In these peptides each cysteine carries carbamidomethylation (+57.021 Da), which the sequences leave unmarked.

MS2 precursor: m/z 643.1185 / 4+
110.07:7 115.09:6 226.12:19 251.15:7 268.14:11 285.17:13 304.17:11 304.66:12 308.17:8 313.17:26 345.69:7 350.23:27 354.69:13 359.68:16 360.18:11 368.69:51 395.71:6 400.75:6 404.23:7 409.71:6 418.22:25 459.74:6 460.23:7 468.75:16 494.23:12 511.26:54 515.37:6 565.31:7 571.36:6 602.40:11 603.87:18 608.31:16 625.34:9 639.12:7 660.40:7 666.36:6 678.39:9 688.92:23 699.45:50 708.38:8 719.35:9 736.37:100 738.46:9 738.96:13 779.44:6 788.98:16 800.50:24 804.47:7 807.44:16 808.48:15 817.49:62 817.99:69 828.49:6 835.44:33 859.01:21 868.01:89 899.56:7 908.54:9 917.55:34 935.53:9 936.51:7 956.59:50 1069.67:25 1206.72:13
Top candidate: QRPEPQVTGTVGLHLGVTPSVIRK - 98%
Modified residues: none
Formula: C113H193N35O33
Error: -2.0 ppm
Intensity explained: 86%
Source protein: Tripeptidyl-peptidase 1 (TPP1, O14773)
Precursor neutral mass: 2568.445 Da
Order not fixed by the main ion series: Q1-R2, P3-E4, G12-L13, V21-K24
What each peak is: 515.37: y_4; 602.40: y_5; 699.45: y_6; 350.23: y_6++; 800.50: y_7; 400.75: y_7++; 899.56: y_8; 956.59: y_9; 1069.67: y_10; 1206.72: y_11; 603.87: y_11++; 688.92: y_13++; 738.46: y_14++; 788.98: y_15++; 817.49: y_16++; 868.01: y_17++; 917.55: y_18++; 285.17: b_2; 511.26: b_4; 608.31: b_5; 304.66: b_5++; 736.37: b_6; 368.69: b_6++; 835.44: b_7; 418.22: b_7++; 468.75: b_8++; 807.44: b_15++; 859.01: y_17-H2O++; 908.54: y_18-H2O++; 268.14: b_2-NH3; 494.23: b_4-NH3; 719.35: b_6-NH3; 359.68: b_6-H2O++; 360.18: b_6-NH3++; 409.71: b_7-NH3++; 459.74: b_8-H2O++; 460.23: b_8-NH3++; 708.38: a_6; 226.12: int. PQ; 251.15: int. LH; 308.17: int. GLH; 110.07: imm(H); 738.96: y_14++ isotope; 817.99: y_16++ isotope

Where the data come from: This one is from Homo sapiens. The digestion used trypsin. The peptide ions were fragmented by HCD.